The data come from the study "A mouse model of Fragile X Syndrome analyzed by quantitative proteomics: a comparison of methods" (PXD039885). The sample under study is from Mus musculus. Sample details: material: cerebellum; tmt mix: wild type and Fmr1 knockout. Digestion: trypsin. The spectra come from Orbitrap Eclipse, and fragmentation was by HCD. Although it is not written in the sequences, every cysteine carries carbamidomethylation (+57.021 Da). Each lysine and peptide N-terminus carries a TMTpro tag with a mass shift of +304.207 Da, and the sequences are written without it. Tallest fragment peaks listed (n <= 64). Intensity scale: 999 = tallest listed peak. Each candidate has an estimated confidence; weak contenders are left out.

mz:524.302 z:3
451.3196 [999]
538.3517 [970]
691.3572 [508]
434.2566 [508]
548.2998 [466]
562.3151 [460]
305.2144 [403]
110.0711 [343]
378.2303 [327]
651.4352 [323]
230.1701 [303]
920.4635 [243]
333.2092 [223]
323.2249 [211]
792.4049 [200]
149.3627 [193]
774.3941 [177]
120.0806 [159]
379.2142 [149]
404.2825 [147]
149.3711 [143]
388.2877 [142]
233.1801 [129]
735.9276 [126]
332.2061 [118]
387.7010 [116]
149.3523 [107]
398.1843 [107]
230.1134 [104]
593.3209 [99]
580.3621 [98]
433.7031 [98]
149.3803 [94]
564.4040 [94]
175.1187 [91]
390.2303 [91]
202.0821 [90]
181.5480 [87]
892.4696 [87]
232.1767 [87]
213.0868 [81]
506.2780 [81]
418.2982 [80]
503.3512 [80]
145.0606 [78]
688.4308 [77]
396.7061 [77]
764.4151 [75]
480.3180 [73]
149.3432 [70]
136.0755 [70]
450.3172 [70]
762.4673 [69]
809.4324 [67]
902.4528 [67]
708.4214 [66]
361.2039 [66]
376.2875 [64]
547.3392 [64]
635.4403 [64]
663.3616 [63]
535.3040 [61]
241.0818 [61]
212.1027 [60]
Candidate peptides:
* EQETQISK (0.99)
Chemical formula: C55[13C]14H117N13[15N]4O23
Theoretical neutral mass: 1569.8859 Da
Intensity explained: 48%
Bond coverage: 7 of 7
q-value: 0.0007
Explained peaks: 451.3196 is y1, 538.3517 is y2, 651.4352 is y3, 434.2566 is b1, 562.3151 is b2, 691.3572 is b3, 792.4049 is b4, 920.4635 is b5, 762.4673 is y4-NH3, 774.3941 is b4-H2O, 902.4528 is b5-H2O, 663.3616 is a3, 764.4151 is a4, 892.4696 is a5, 212.1027 is internal TQ-H2O, 230.1134 is internal TQ, 305.2144 is tag ion